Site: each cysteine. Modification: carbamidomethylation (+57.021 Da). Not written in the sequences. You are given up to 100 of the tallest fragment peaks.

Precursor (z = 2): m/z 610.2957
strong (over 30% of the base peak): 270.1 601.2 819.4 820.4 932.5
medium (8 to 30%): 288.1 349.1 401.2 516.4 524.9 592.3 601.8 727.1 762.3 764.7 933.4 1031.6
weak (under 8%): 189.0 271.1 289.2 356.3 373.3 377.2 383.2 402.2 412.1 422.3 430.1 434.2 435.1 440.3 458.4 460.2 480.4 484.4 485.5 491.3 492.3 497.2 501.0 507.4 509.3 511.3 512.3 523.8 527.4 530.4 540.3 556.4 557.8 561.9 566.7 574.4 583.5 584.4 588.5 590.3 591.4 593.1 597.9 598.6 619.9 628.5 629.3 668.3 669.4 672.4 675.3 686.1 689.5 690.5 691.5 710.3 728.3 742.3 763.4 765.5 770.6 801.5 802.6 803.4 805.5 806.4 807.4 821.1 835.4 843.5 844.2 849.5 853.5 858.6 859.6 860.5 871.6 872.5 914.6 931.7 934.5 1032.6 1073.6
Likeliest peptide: STVLGSYYSDK
Conf.: 0.99
PTMs: none
Elemental formula: C54H82N12O20
Precursor error: +0.0 ppm
Matched intensity: 63%
Cleavages seen: 8 of 10
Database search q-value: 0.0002
Organism: Chlamydomonas reinhardtii
Measured neutral mass: 1218.577 Da
Order taken from the database: S1-T2, S9-D10
Labelled peaks: 270.1 b3-H2O, 288.1 b3, 349.1 y3, 373.3 a4, 383.2 b4-H2O, 401.2 b4, 402.2 b4 isotope, 440.3 b5-H2O, 458.4 b5, 512.3 y4, 516.4 y9^2, 527.4 b6-H2O, 601.2 precursor-H2O^2, 675.3 y5, 762.3 y6, 763.4 y6 isotope, 819.4 y7, 820.4 y7 isotope, 843.5 a8, 853.5 b8-H2O, 871.6 b8, 872.5 b8 isotope, 932.5 y8, 933.4 y8 isotope, 1031.6 y9, 1032.6 y9 isotope, 1073.6 b10

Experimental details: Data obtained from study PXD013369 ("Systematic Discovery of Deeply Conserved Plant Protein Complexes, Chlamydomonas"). Source organism: Chlamydomonas reinhardtii. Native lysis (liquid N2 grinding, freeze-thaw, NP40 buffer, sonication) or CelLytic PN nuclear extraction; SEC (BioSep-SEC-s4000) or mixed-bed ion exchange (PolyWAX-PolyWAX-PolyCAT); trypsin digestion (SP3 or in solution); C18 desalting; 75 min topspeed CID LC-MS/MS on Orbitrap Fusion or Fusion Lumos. Recorded for this sample: run type: fraction series; strain: UTEX 2337 (cell wall-less); material: whole cells; extract: nuclear extract (CelLytic PN kit); method: size exclusion fractionation (BioSep-SEC-s4000), Orbitrap Fusion; fraction: 27. The proteins had been digested by trypsin. Fragment m/z values are accurate only to about 0.5.